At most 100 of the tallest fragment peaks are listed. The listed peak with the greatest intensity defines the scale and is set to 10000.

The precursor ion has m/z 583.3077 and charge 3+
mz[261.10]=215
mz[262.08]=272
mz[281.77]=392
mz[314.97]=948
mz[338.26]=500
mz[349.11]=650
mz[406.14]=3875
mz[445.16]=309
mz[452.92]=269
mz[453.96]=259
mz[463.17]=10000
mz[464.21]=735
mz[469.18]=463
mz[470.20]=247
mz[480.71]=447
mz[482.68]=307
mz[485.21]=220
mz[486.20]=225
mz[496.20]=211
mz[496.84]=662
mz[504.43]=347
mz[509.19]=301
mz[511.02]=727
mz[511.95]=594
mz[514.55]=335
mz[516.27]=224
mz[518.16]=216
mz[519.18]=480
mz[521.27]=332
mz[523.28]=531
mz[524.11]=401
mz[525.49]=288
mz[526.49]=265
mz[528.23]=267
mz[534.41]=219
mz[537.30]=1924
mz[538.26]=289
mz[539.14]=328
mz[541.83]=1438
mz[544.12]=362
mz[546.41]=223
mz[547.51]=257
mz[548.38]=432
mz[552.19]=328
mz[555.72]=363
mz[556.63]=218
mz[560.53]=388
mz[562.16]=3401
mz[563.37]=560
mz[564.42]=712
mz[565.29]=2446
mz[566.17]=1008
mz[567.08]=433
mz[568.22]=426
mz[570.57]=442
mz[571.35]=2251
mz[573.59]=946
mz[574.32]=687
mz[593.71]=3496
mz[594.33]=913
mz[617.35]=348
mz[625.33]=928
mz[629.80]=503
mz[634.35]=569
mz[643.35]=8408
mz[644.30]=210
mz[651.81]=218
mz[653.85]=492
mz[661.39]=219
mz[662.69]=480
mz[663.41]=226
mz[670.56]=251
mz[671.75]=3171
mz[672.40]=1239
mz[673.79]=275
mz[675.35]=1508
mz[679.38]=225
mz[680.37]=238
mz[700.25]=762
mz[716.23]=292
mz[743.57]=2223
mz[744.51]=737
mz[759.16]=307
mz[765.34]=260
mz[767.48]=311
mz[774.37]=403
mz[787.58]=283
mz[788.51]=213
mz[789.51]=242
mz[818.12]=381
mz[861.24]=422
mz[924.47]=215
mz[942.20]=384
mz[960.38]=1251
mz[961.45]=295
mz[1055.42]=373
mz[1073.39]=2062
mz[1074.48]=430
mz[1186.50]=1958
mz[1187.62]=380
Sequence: LSTSDIDEVILVGGSSR, probability 99%
Modifications: none; Molecular formula: C73H126N20O29; Calculated mass: 1746.9000 Da; Precursor error: +0.8 ppm; Explained intensity: 54%; Bond coverage: 10 of 16; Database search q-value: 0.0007; Measured neutral mass: 1746.901 Da; Residues the ladder does not order: L1-S2, T3-I6, D7-E8, S16-R17
Ion assignments:
* 463.17 = y5
* 643.35 = b12²⁺
* 406.14 = y4
* 593.71 = b11²⁺
* 562.16 = y6
* 671.75 = b13²⁺
* 1073.39 = b10
* 1186.50 = b11
* 537.30 = b10²⁺
* 675.35 = y7
* 960.38 = b9
* 464.21 = y5 isotope
* 349.11 = y3
* 1074.48 = b10 isotope
* 861.24 = b8
* 774.37 = y15²⁺
* 1187.62 = b11 isotope
* 617.35 = b6
* 445.16 = y5-H2O
* 961.45 = b9 isotope
* 262.08 = y2
* 486.20 = b5-H2O

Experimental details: Proteolysis was carried out with trypsin. These are CID spectra acquired on LTQ Orbitrap Velos. The fragment scans are low resolution (about ±0.5 m/z).